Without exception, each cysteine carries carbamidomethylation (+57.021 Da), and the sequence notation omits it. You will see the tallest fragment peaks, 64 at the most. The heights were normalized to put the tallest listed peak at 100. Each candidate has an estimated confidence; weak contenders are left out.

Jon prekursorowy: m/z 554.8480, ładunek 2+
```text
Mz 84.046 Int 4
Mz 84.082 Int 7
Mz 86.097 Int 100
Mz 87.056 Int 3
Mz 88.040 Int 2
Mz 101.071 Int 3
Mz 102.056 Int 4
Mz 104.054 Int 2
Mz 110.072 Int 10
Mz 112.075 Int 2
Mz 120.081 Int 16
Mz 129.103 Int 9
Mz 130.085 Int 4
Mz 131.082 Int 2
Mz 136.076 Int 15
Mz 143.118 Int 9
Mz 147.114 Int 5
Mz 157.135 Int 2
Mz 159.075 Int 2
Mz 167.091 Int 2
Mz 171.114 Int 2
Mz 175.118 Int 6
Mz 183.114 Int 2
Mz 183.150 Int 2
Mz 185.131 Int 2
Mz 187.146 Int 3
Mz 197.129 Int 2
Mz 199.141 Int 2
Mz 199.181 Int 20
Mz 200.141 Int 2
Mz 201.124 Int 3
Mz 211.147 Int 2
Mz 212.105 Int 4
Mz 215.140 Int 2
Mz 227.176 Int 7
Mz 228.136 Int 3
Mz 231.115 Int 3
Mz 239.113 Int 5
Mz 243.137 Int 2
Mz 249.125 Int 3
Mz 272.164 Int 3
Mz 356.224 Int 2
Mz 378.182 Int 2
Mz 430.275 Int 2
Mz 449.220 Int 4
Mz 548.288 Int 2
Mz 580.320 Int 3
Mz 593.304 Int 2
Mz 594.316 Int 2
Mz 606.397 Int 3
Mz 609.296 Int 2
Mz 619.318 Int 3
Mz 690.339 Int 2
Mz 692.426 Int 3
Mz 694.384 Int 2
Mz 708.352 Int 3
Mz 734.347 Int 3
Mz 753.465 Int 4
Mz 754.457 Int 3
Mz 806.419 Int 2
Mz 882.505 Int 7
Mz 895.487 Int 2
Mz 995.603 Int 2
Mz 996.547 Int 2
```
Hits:
1. ILEFFGLK(+14.02)K (confidence 0.50)
2. something unlisted (confidence 0.50)
Precursor neutral mass: 1107.681 Da
Annotated peaks: 84.046 (immonium E-18), 84.082 (immonium K-17), 86.097 (immonium L/I), 102.056 (immonium E), 120.081 (immonium F), 129.103 (y1-18), 130.085 (y1-17), 143.118 (GL-28 internal), 147.114 (y1), 171.114 (GL internal), 199.181 (a2), 215.140 (LE-28 internal), 227.176 (b2), 243.137 (LE internal), 356.224 (b3), 606.397 (y5), 753.465 (y6), 882.505 (y7), 995.603 (y8)

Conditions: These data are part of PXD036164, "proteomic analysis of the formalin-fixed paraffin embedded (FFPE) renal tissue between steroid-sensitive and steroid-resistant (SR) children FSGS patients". The material is from Homo sapiens. FFPE sections deparaffinized (xylene, ethanol series), lysed/reduced/alkylated at 99°C, trypsin digested, C18 desalted; EASY-nLC 1200 C18 75 min gradient on Q Exactive HF-X, DDA, HCD. The sample: material: kidney biopsy, formalin-fixed paraffin-embedded; clinical group: focal segmental glomerulosclerosis (children). The sample was digested using trypsin. Fragmented using HCD.